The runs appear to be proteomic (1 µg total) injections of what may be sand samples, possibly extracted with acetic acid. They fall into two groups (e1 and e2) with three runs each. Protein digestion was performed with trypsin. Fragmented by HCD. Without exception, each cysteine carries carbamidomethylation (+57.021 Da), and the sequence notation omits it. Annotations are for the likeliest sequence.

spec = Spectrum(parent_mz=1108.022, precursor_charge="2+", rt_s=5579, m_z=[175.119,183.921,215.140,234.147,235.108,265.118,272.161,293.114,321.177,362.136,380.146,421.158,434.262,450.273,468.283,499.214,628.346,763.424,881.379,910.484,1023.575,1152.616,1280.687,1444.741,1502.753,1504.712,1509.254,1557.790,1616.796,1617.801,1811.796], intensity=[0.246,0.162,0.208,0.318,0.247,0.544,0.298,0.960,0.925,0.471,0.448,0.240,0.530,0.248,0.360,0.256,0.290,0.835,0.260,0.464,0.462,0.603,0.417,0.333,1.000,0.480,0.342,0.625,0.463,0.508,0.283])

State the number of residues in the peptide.
A total of 18 residues.

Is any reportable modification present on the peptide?
The answer is no.

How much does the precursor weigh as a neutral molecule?
The value is 2214.029 Da, the product of (m/z − 1.00728) and 2.

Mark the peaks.
234.147 → y2
321.177 → y3
434.262 → y4
763.424 → y7
910.484 → y8
1023.575 → y9
1152.616 → y10
1280.687 → y11
1557.790 → y13
293.114 → b2
380.146 → b3
362.136 → b3-H2O
265.118 → a2
235.108 → internal SF

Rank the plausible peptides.
YESFMNYQELFSELLSSK - very high

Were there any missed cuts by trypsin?
None present.

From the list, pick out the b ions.
b2 and b3.

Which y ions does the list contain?
y2, y3, y4, y7, y8, y9, y10, y11 and y13.

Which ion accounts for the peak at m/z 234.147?
The identity of the m/z 234.147 peak is y2: the last 2 residues (SK), charge 1+.